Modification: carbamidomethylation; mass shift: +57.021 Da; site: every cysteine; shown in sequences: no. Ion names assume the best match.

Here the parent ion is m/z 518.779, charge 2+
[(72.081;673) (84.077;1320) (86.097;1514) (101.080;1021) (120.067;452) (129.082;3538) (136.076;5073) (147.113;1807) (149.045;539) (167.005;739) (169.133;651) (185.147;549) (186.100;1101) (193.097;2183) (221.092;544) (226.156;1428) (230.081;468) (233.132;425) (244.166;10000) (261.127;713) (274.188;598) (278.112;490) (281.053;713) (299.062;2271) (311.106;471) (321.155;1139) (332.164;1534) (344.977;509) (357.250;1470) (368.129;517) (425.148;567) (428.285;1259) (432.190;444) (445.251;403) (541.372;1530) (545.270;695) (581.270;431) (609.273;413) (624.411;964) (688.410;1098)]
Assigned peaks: 147.113 (y1), 244.166 (y2), 357.250 (y3), 428.285 (y4), 541.372 (y5), 688.410 (y6), 609.273 (b6), 226.156 (y2-H2O), 624.411 (y6-CH4SO), 432.190 (b5-CH4SO), 545.270 (b6-CH4SO), 193.097 (int GY-CO), 221.092 (int GY), 233.132 (int M(ox)I-CO), 261.127 (int M(ox)I), 278.112 (int GGY), 311.106 (int YM(ox)), 332.164 (int M(ox)IA), 368.129 (int GYM(ox)), 425.148 (int GGYM(ox)), 445.251 (int M(ox)IAL), 86.097 (imm L/I), 136.076 (imm Y)
Leading candidate: AGGYM(ox)IALPK
P(correct): 0.99
Mods: oxidation on M5; Formula: C47H77N11O13S; Calculated mass: 1035.5423 Da; Matched intensity: 68%; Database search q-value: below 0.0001; Species: Streptococcus pneumoniae; Precursor neutral mass: 1035.543 Da; Residues the ladder does not order: A1-Y4

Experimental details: Origin (species): Streptococcus pneumoniae TIGR4. Conditions of this sample: strain: TIGR4; material: purified 70S ribosome; genotype: wild type; extract: in-gel trypsin digest, three gel slices. Peptides were produced with trypsin as the protease. Data were collected on Q Exactive HF.